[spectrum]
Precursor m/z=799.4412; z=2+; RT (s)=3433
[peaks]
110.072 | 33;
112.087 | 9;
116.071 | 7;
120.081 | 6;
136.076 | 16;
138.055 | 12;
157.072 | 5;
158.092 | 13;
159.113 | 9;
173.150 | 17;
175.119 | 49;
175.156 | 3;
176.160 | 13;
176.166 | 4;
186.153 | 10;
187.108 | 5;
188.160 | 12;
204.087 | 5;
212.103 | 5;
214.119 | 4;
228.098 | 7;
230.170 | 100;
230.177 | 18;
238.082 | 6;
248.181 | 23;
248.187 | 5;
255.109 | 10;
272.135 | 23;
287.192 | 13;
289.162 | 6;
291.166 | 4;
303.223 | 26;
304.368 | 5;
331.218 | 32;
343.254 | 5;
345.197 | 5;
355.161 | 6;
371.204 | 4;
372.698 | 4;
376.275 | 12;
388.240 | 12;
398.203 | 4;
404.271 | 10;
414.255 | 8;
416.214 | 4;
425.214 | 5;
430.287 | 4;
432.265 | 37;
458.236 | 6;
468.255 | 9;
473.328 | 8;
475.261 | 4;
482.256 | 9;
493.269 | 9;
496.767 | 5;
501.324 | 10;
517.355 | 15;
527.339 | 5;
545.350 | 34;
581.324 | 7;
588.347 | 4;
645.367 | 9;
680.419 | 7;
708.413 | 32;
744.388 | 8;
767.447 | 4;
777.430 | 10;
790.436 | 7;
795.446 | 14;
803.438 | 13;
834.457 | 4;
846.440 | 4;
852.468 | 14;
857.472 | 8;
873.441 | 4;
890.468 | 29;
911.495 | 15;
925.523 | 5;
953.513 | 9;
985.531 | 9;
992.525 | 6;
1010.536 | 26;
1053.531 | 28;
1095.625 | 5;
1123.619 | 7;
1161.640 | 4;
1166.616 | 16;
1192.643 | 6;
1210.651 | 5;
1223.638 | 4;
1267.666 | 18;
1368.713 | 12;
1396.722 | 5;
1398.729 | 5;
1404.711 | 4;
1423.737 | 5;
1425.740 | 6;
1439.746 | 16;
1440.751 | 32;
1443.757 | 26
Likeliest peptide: [+229.1629]-TTLYSGTGLSVNR
Match confidence: 0.99
Other contenders: none
PTMs: a TMT 6/10/11-plex tag on the N-terminus; Elemental formula: C66[13C]4H117N18[15N]O23; Calculated mass: 1596.8674 Da; Intensity explained: 58%; From protein: Phosphatase and actin regulator 2 (PHACTR2, O75167); Position in protein: 383-395; Organism: Homo sapiens; Measured neutral mass: 1596.868 Da; Residues the ladder does not order: none
Annotation: [(112.087, "R-17 immonium"), (136.076, "Y immonium"), (158.092, "y1-17"), (159.113, "internal SV-28"), (175.119, "y1"), (187.108, "internal SV"), (214.119, "internal VN"), (230.170, "cleaved tag"), (272.135, "y2-17"), (289.162, "y2"), (303.223, "a1"), (331.218, "b1"), (371.204, "y3-17"), (404.271, "a2"), (414.255, "b2-18"), (432.265, "b2"), (458.236, "y4-17"), (475.261, "y4"), (517.355, "a3"), (527.339, "b3-18"), (545.350, "b3"), (588.347, "y5"), (645.367, "y6"), (680.419, "a4"), (708.413, "b4"), (767.447, "a5"), (777.430, "b5-18"), (790.436, "p-18(2+)"), (795.446, "b5"), (803.438, "y8"), (834.457, "b6-18"), (852.468, "b6"), (873.441, "y9-17"), (890.468, "y9"), (925.523, "a7"), (953.513, "b7"), (992.525, "b8-18"), (1010.536, "b8"), (1053.531, "y10"), (1095.625, "a9"), (1123.619, "b9"), (1166.616, "y11"), (1192.643, "b10-18"), (1210.651, "b10"), (1267.666, "y12")]

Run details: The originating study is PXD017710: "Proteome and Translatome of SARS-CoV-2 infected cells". Sample source (organism): Homo sapiens. enzyme=trypsin. MS instrument: Q Exactive HF | fragmentation: HCD.